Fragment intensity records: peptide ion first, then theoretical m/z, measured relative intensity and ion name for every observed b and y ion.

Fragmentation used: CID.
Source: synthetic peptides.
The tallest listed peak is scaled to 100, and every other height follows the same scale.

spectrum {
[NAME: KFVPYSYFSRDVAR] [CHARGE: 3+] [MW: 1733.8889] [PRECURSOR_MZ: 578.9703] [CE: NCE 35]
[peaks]
173.1159 <1> (y3(2+))
175.1190 <1> (y1)
188.1232 <1> (b3(2+))
246.1561 <1> (y2)
276.1707 <3> (b2)
308.6799 <1> (y5(2+))
318.1812 <1> (b5(2+))
345.2245 <7> (y3)
352.1959 <1> (y6(2+))
375.2391 <8> (b3)
425.7301 <1> (y7(2+))
443.2289 <1> (b7(2+))
460.2514 <1> (y4)
472.2918 <1> (b4)
507.2618 <1> (y8(2+))
550.7778 <2> (y9(2+))
560.2791 <1> (b9(2+))
616.3525 <1> (y5)
632.3094 <4> (y10(2+))
635.3552 <1> (b5)
638.3297 <1> (b10(2+))
680.8359 <100> (y11(2+))
695.8431 <6> (b11(2+))
703.3846 <1> (y6)
722.3872 <1> (b6)
730.3701 <90> (y12(2+))
745.3774 <1> (b12(2+))
780.8959 <2> (b13(2+))
803.9042 <91> (y13(2+))
850.4530 <1> (y7)
885.4505 <1> (b7)
1013.5163 <1> (y8)
1032.5189 <1> (b8)
1100.5483 <1> (y9)
1119.5509 <1> (b9)
1263.6117 <1> (y10)
1360.6644 <1> (y11)
}

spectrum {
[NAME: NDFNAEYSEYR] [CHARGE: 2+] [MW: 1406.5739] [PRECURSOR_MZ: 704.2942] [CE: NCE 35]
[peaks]
230.0771 <11> (b2)
338.1823 <29> (y2)
359.1638 <3> (y5(2+))
377.1456 <47> (b3)
459.2036 <1> (y7(2+))
467.2249 <24> (y3)
491.1885 <26> (b4)
516.2251 <1> (y8(2+))
554.2569 <73> (y4)
562.2256 <52> (b5)
589.7593 <23> (y9(2+))
647.2728 <6> (y10(2+))
691.2682 <37> (b6)
717.3203 <100> (y5)
846.3629 <100> (y6)
854.3315 <23> (b7)
917.4000 <80> (y7)
941.3635 <8> (b8)
1031.4429 <94> (y8)
1070.4061 <13> (b9)
1178.5112 <51> (y9)
1233.4695 <8> (b10)
1293.5382 <1> (y10)
}

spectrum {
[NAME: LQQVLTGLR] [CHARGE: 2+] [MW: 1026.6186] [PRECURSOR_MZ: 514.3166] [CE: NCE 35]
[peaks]
175.1190 <3> (y1)
242.1499 <31> (b2)
280.1818 <1> (y5(2+))
288.2030 <3> (y2)
329.7159 <1> (y6(2+))
345.2245 <17> (y3)
370.2085 <13> (b3)
393.7452 <3> (y7(2+))
446.2722 <23> (y4)
457.7745 <6> (y8(2+))
469.2769 <14> (b4)
559.3562 <31> (y5)
582.3610 <11> (b5)
658.4246 <28> (y6)
683.4086 <8> (b6)
740.4301 <2> (b7)
786.4832 <100> (y7)
853.5142 <5> (b8)
914.5418 <1> (y8)
}

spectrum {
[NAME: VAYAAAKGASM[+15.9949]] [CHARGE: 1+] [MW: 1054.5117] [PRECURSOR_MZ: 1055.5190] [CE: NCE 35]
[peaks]
324.1224 <1> (y3)
334.1761 <2> (b3)
381.1439 <2> (y4)
405.2133 <5> (b4)
476.2504 <22> (b5)
509.2388 <29> (y5)
547.2875 <57> (b6)
580.2759 <24> (y6)
651.3130 <14> (y7)
675.3824 <23> (b7)
722.3502 <9> (y8)
732.4039 <35> (b8)
803.4410 <100> (b9)
885.4135 <15> (y9)
890.4730 <51> (b10)
956.4506 <2> (y10)
}